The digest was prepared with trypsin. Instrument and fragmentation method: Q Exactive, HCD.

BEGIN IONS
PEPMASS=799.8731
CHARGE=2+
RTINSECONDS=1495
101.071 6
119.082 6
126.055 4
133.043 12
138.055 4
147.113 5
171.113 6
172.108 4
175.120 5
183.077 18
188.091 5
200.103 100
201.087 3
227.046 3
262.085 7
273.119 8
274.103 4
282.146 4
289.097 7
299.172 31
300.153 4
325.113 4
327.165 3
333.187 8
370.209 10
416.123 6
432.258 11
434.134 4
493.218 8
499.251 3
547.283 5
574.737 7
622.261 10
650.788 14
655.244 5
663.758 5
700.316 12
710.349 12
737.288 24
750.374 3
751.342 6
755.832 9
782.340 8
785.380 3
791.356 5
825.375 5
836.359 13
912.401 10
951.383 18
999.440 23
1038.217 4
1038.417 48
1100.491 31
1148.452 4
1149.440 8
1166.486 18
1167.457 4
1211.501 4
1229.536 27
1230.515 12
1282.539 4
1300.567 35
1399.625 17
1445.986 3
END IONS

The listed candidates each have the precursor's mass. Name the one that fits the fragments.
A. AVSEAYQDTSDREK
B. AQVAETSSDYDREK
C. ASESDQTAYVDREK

Option B.

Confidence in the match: very high, 99%
Peaks accounted for: 101.071 is Q immonium, 147.113 is y1, 171.113 is VA internal, 172.108 is a2, 183.077 is b2-NH3, 200.103 is b2, 201.087 is AE internal, 282.146 is b3-NH3, 299.172 is b3, 370.209 is b4, 432.258 is y3, 499.251 is b5, 547.283 is y4, 650.788 is y11²⁺, 700.316 is y12²⁺, 710.349 is y5, 755.832 is y13-NH3²⁺, 791.356 is parent-NH3²⁺, 825.375 is y6, 912.401 is y7, 999.440 is y8, 1100.491 is y9, 1229.536 is y10, 1300.567 is y11, 1399.625 is y12
Likely interfering peptide: GDTC[+57.0215]QSDVDEC[+57.0215]SAR, 2+, precursor 800.31. Ions: 175.120 is y1, 274.103 is b3, 333.187 is y3, 434.134 is b4, 493.218 is y4, 622.261 is y5, 737.288 is y6, 836.359 is y7, 951.383 is y8, 1038.417 is y9